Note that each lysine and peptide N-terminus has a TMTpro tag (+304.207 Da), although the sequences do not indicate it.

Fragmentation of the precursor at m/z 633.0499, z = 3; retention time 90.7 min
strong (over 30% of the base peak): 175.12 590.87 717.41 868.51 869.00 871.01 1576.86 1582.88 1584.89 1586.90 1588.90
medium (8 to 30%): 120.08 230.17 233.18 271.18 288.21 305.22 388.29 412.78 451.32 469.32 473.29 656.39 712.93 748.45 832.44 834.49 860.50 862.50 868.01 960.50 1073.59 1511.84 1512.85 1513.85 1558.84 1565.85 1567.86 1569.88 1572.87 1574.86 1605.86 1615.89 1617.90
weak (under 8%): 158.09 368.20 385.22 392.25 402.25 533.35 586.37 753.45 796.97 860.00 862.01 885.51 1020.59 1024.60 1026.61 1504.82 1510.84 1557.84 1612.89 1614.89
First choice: SKLQDMLANLR [0.99]
Matched intensity: 36% | Cleavages seen: 10 of 10 | Neutral mass: 1896.128 Da
Annotated peaks: 175.12 y1, 288.21 y2, 402.25 y3, 473.29 y4, 586.37 y5, 717.41 y6, 832.44 y7, 960.50 y8, 1073.59 y9, 753.45 y10++, 392.25 b1, 412.78 b2++, 469.32 b3++, 533.35 b4++, 590.87 b5++, 656.39 b6++, 712.93 b7++, 748.45 b8++, 158.09 y1-NH3, 271.18 y2-NH3, 385.22 y3-NH3, 796.97 b9-NH3++, 305.22 cleaved tag

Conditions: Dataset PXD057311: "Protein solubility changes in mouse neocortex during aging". The sample is from Mus musculus. Conditions of this sample: run type: fraction series; material: neocortex; fraction: basic pH fraction 42. For digestion, trypsin was used. Note that the data were acquired on Orbitrap Exploris 480 with HCD fragmentation.